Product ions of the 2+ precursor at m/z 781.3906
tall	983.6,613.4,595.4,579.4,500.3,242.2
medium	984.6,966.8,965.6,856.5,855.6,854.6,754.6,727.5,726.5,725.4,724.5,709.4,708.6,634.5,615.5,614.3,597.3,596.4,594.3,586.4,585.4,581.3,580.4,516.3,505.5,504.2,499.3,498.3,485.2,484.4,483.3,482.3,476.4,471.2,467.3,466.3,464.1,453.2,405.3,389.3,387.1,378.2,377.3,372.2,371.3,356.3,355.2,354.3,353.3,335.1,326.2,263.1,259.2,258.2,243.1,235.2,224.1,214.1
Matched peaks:
579.4,y6
613.4,b5
500.3,b4
983.6,b8
595.4,b5-H2O
483.3,b4-NH3
580.4,y6 iso1
726.5,b6
354.3,b3-H2O
482.3,y5
984.6,b8 iso1
854.6,b7
259.2,b2
614.3,b5 iso1
965.6,b8-H2O
585.4,a5
727.5,b6 iso1
Sequences that fit: {"EELQLLQEPGSYVG": "high, 99%"}
Chemical formula: C69H108N16O25 | Calculated monoisotopic mass: 1560.7672 Da | Share of listed intensity explained: 38% | Measured neutral mass: 1560.767 Da | Peptide ends: one end was not made by the enzyme

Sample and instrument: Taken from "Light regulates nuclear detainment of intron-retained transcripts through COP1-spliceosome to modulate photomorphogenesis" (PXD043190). Material from Arabidopsis thaliana was analysed. Sample details: genotype: DCS4 overexpression (Flag tag); treatment: immunoprecipitation bait DCS4 (Flag tag). The protein sample was treated with trypsin for digestion. Spectra were acquired by HCD fragmentation; the instrument was Orbitrap Fusion. Fragment m/z values are accurate only to about 0.5.